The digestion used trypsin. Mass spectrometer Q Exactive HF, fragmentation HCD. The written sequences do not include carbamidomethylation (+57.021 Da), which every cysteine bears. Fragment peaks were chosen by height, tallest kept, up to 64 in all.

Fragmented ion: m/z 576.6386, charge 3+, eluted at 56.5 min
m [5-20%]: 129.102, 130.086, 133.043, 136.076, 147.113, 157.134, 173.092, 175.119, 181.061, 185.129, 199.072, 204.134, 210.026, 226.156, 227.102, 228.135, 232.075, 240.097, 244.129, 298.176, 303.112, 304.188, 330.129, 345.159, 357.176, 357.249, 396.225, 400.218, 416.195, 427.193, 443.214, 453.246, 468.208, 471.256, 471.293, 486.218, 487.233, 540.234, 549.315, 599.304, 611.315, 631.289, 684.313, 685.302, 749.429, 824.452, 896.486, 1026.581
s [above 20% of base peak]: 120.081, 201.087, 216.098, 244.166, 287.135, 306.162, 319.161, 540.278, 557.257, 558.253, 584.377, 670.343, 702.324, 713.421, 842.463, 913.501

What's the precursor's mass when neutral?
A neutral mass of 1726.894 Da follows from (m/z − 1.00728) × 3.

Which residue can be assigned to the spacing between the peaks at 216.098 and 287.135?
That is a gap of 71.037, so it matches alanine (A) (residue mass 71.037).

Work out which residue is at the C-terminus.
K, that is, lysine.

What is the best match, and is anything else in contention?
1. SQALACAIAEELNIPK 0.99

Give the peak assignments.
244.17 -> y2, 913.50 -> y8, 702.32 -> b7, 842.46 -> y7, 216.10 -> b2, 287.14 -> b3, 713.42 -> y6, 584.38 -> y5, 201.09 -> int AE, 471.26 -> b5, 631.29 -> b6, 157.13 -> int AL-CO, 185.13 -> int AL, 147.11 -> y1, 129.10 -> y1-H2O, 684.31 -> b7-H2O, 228.14 -> int LN, 226.16 -> y2-H2O, 400.22 -> b4, 330.13 -> int AEE, 357.25 -> y3, 173.09 -> int AE-CO, 471.29 -> y4, 486.22 -> int EELN, 357.18 -> int ELN, 345.16 -> int LAC, 453.25 -> b5-H2O, 1026.58 -> y9, 232.08 -> int AC, 130.09 -> y1-NH3, 133.04 -> imm(C(cam)), 685.30 -> b7-NH3, 549.32 -> y10 2+, 824.45 -> y7-H2O, 199.07 -> b2-NH3, 416.20 -> int ALAC, 303.11 -> int ACA, 443.21 -> int IAEE